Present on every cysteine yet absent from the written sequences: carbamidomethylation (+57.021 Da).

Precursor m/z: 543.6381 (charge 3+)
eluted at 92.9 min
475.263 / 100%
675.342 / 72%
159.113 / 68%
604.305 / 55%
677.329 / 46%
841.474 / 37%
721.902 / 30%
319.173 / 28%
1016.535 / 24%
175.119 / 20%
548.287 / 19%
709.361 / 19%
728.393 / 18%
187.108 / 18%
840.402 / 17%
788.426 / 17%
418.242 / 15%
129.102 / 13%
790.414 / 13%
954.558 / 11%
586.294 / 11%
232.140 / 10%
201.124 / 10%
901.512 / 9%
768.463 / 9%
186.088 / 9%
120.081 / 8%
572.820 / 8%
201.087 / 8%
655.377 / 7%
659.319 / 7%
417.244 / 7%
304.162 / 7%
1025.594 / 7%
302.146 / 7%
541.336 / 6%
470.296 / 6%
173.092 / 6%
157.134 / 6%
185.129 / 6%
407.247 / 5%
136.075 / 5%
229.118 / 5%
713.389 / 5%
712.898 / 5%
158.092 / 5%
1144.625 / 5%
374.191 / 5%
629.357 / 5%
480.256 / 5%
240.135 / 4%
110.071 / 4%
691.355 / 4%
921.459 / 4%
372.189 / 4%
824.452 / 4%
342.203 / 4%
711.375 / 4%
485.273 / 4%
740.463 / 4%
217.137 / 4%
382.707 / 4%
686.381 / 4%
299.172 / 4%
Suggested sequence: SVANLKDLLAEGVSGR
How sure: 99%
Theoretical neutral mass: 1627.8893 Da | Intensity explained: 75% | Bond coverage: 14 of 15 | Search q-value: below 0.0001 | Source protein: Phosphoglycerate kinase (pgk, P9WID1) | Location: 2-17 | Measured neutral mass: 1627.892 Da
What each peak is:
475.263 / 100% "y5"
675.342 / 72% "y7"
159.113 / 68% "a2"
604.305 / 55% "y6"
677.329 / 46% "unassigned"
841.474 / 37% "b8"
721.902 / 30% "y14++"
319.173 / 28% "y3"
1016.535 / 24% "y10"
175.119 / 20% "y1"
548.287 / 19% "unassigned"
709.361 / 19% "unassigned"
728.393 / 18% "b7"
187.108 / 18% "b2"
840.402 / 17% "unassigned"
788.426 / 17% "y8"
418.242 / 15% "y4"
129.102 / 13% "unassigned"
790.414 / 13% "unassigned"
954.558 / 11% "b9"
586.294 / 11% "y6-H2O"
232.140 / 10% "y2"
201.124 / 10% "DL-CO internal"
901.512 / 9% "y9"
768.463 / 9% "unassigned"
186.088 / 9% "AN internal"
120.081 / 8% "unassigned"
572.820 / 8% "y11++"
201.087 / 8% "AE internal"
655.377 / 7% "unassigned"
659.319 / 7% "unassigned"
417.244 / 7% "unassigned"
304.162 / 7% "unassigned"
1025.594 / 7% "b10"
302.146 / 7% "y3-NH3"
541.336 / 6% "unassigned"
470.296 / 6% "LKDL internal"
173.092 / 6% "AE-CO internal"
157.134 / 6% "LA-CO internal"
185.129 / 6% "LA internal"
407.247 / 5% "unassigned"
136.075 / 5% "unassigned"
229.118 / 5% "DL internal"
713.389 / 5% "y14-NH3++"
712.898 / 5% "y14-H2O++"
158.092 / 5% "y1-NH3"
1144.625 / 5% "y11"
374.191 / 5% "unassigned"
629.357 / 5% "y12++"
480.256 / 5% "unassigned"
240.135 / 4% "b3-H2O"
110.071 / 4% "unassigned"
691.355 / 4% "unassigned"
921.459 / 4% "unassigned"
372.189 / 4% "b4"
824.452 / 4% "b8-NH3"
342.203 / 4% "DLL internal"
711.375 / 4% "b7-NH3"
485.273 / 4% "b5"
740.463 / 4% "unassigned"
217.137 / 4% "unassigned"
382.707 / 4% "unassigned"
686.381 / 4% "y13++"
299.172 / 4% "ANL internal"

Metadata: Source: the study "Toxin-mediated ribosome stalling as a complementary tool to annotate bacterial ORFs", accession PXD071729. The biological material was derived from Mycobacterium tuberculosis H37Rv. The protease used was trypsin. What were the spectra measured on? Orbitrap Eclipse.